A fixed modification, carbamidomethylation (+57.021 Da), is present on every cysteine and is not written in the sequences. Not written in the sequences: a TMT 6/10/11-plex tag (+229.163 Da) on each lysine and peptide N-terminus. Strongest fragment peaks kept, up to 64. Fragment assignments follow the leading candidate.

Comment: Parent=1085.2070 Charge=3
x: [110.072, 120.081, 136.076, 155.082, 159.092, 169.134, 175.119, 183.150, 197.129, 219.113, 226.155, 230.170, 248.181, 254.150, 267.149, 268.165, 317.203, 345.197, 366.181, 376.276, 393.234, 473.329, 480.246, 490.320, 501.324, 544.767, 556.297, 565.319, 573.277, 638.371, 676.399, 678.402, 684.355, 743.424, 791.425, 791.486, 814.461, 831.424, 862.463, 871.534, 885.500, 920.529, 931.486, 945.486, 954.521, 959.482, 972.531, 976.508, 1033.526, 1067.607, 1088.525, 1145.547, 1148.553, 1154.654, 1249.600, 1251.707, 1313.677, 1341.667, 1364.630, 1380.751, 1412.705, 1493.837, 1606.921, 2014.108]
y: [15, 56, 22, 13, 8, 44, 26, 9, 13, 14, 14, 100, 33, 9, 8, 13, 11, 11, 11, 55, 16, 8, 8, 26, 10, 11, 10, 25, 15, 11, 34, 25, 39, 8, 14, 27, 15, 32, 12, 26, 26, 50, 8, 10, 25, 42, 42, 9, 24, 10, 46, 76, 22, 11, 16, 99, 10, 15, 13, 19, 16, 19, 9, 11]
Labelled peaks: y1 +K = 376.276, y2 +N = 490.320, y3 +W = 676.399, y4 +D = 791.425, y5 +A = 862.463, y6 +N = 976.508, y7 +G = 1033.526, b1 +Y = 393.234, b2 +Y = 556.297, b3 +Q = 684.355, b4 +F = 831.424, b5 +Q = 959.482, b6 +E = 1088.525, b7 +G = 1145.547, b9 +PV = 1341.667, b10 +A = 1412.705, y6-NH3^2 = 480.246, a5 = 931.486, a9 = 1313.677, int. GPV = 254.150, int. PVA = 268.165, int. AFF = 366.181, imm. F = 120.081, imm. Y = 136.076, imm. W = 159.092, whole tag = 230.170
Call: YYQFQEGPVAFFALDTNGNADWNK
Est. probability: 99%
Modified residues: only the fixed ones
Elemental formula: C146[13C]8H215N33[15N]2O43
Calculated mass: 3252.5922 Da
Mass error: +2.1 ppm
Bond coverage: 16 of 23
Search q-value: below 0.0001
Protein: acid phosphatase (Synpcc7942_0787, Q31Q50)
Protein positions: 141-164
Species: Synechococcus elongatus
Order not fixed by the main ion series: P8-V9, F11-N17
Likely co-fragmented peptide: SFTLLEPPADLLSQALAR, charge 2, m/z 1086.13; its peaks: y1 = 175.119, b3 = 565.319, b4 = 678.402, b5 = 791.486, y8 = 871.534, b6 = 920.529, y11 = 1154.654, y12 = 1251.707, y13 = 1380.751, y14 = 1493.837, y15 = 1606.921

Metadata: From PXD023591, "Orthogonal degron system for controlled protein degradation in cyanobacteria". Sampled organism(s): Synechococcus elongatus PCC 7942 = FACHB-805. Sample details: strain: PCC 7942; method: TMT labelling, nanoLC-MS/MS Q Exactive HF-X, HCD DDA; mixed conditions: uninduced, 2 h induced, 4 h induced degron system (3 replicates each). Proteins were subjected to digestion with trypsin.